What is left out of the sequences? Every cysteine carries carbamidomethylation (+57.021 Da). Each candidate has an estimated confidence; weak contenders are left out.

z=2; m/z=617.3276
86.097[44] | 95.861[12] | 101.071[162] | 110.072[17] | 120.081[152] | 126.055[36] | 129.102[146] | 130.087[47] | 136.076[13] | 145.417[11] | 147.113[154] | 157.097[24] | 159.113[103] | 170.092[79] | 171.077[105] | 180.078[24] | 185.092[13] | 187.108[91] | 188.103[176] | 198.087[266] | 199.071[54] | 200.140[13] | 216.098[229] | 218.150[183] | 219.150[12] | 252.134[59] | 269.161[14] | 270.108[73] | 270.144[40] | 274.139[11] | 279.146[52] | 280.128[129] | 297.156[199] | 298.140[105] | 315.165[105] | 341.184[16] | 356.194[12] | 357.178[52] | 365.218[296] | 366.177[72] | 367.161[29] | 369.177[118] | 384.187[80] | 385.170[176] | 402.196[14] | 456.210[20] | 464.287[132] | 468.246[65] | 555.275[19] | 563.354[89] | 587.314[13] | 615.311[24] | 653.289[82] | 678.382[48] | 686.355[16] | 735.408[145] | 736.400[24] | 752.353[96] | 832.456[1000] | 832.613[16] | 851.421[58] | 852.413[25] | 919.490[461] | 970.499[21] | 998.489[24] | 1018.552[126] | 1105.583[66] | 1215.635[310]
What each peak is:
m/z 147.113: y1 +K
m/z 218.150: y2 +A
m/z 365.218: y3 +F
m/z 464.287: y4 +V
m/z 563.354: y5 +V
m/z 678.382: y6 +D
m/z 735.408: y7 +G
m/z 832.456: y8 +P
m/z 919.490: y9 +S
m/z 1018.552: y10 +V
m/z 1105.583: y11 +S
m/z 216.098: b2 +QS
m/z 315.165: b3 +V
m/z 402.196: b4 +S
m/z 129.102: y1-H2O
m/z 130.087: y1-NH3
m/z 200.140: y2-H2O
m/z 198.087: b2-H2O
m/z 199.071: b2-NH3
m/z 297.156: b3-H2O
m/z 298.140: b3-NH3
m/z 384.187: b4-H2O
m/z 385.170: b4-NH3
m/z 653.289: b7-H2O
m/z 752.353: b8-H2O
m/z 851.421: b9-H2O
m/z 852.413: b9-NH3
m/z 998.489: b10-H2O
m/z 101.071: a1
m/z 188.103: a2
m/z 157.097: internal-SP-CO
m/z 159.113: internal-SV-CO
m/z 185.092: internal-SP
m/z 187.108: internal-SV
m/z 270.108: internal-PGD
m/z 274.139: internal-SVS
m/z 341.184: internal-VSPG
m/z 369.177: internal-PGDV
m/z 468.246: internal-PGDVV
m/z 615.311: internal-PGDVVF
m/z 120.081: F immonium
Candidates, best first:
1. QSVSPGDVVFAK	confident, 99%
Mods: none; Elemental formula: C55H88N14O18; Theoretical neutral mass: 1232.6401 Da; Precursor error: +0.4 ppm; Intensity explained: 81%; Bonds covered: 11 of 11; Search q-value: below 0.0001; Protein match: 3-isopropylmalate dehydratase large subunit (leuC2, A0A060HQ52); Organism: Nitrososphaera viennensis; Observed mass: 1232.641 Da

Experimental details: The sample comes from Nitrososphaera viennensis EN76. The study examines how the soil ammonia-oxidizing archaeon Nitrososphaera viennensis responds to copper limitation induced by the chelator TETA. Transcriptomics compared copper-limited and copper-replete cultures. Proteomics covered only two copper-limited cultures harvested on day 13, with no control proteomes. Biomass filtered, bead-beating lysis, TRIzol protein extraction, methanol/acetone wash, in-solution Lys-C/trypsin digestion, desalting; 0.5 µg peptides on EASY-Spray C18, label-free DDA HCD on Q Exactive Plus. Sample conditions: strain: EN76; material: cells; treatment: copper limitation (TETA chelator); time: 13 days; extract: TRIzol protein extract. The digest was prepared with trypsin. Measured on Q Exactive Plus. Fragment m/z values are singly charged equivalents where a charge could be assigned, and as recorded otherwise.